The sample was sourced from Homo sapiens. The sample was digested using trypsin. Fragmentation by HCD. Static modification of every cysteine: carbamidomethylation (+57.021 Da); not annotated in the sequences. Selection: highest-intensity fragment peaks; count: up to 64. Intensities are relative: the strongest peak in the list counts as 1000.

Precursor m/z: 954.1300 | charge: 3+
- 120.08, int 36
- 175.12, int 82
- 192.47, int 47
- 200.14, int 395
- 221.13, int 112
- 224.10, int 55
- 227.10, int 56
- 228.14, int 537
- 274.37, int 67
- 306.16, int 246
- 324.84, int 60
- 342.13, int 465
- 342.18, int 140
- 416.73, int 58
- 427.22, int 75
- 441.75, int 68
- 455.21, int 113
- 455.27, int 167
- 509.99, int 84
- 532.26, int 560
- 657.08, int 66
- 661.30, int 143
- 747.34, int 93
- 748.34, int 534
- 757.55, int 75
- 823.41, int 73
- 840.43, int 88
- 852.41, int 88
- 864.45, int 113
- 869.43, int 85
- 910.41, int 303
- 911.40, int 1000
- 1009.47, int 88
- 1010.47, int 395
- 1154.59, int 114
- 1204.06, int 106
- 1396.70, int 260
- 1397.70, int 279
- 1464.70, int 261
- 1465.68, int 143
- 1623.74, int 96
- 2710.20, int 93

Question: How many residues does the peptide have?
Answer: 24 residues long.

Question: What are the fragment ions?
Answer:
| m/z | ion |
|---|---|
| 175.12 | y(1) |
| 306.16 | y(2) |
| 532.26 | y(4) |
| 661.30 | y(5) |
| 748.34 | y(6) |
| 911.40 | y(7) |
| 1010.47 | y(8) |
| 1464.70 | y(12) |
| 228.14 | b(2) |
| 342.18 | b(3) |
| 455.27 | b(4) |
| 1154.59 | b(10) |
| 1396.70 | b(12) |
| 869.43 | b(15)^2+ |
| 200.14 | a(2) |
| 227.10 | int PE |
| 342.13 | int PED |
| 1397.70 | b(12) 13C |

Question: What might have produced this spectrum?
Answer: NLNIINTHAYNQPEDLVYSQ[+0.9840]PEMR, secure, 99%

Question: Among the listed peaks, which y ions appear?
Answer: y1, y2, y4, y5, y6, y7, y8 and y12.

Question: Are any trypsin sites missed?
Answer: Zero missed sites.

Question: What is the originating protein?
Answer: Tyrosine-protein phosphatase non-receptor type 14 (PTPN14, Q15678), residues 468 to 491.

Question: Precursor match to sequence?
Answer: Compared with the calculated m/z (954.1239), the error amounts to +6.4 ppm.